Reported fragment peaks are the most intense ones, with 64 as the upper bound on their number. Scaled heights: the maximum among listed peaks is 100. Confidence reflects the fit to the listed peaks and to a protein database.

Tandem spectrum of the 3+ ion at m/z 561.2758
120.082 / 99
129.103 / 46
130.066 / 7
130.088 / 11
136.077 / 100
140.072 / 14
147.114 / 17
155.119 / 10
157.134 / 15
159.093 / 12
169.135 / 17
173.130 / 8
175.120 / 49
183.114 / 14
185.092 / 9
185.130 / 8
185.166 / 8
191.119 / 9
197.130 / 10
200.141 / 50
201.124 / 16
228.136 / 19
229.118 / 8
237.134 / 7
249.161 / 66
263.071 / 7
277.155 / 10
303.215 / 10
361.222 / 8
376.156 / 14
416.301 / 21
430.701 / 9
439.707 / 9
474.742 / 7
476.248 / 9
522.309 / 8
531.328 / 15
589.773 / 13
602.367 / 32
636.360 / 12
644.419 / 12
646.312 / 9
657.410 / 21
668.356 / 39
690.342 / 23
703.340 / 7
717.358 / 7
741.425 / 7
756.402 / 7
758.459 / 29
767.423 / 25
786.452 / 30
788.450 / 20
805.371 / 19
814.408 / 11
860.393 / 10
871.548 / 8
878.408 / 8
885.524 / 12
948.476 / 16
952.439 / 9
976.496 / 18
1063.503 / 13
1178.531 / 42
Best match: YINIDDC[Carbamidomethyl]WGELKR
Confidence in the match: confident
Modified residues: carbamidomethylation on C7
Precursor error: +7.5 ppm
Explained intensity: 39%
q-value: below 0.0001
Residues whose order the peaks leave open: Y1-I2, G9-E10
Ion assignments: y1 = 175.120, y2 = 303.215, y3 = 416.301, y5 = 602.367, y6 = 788.450, y7 = 948.476, y7²⁺ = 474.742, y8 = 1063.503, y9 = 1178.531, y9²⁺ = 589.773, y10²⁺ = 646.312, y11²⁺ = 703.340, b2 = 277.155, y3-NH3²⁺ = 200.141, a2 = 249.161, immonium Y = 136.077, immonium W = 159.093

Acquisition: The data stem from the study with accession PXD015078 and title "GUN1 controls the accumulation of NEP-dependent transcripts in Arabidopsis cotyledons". The sample is from Arabidopsis thaliana. The sample: strain: Col-0; genotype: wild type; material: seedlings (cotyledons); treatment: lincomycin; time: 6 days after sowing; extract: soluble protein fraction. Digest: trypsin. Instrument of acquisition: Q Exactive.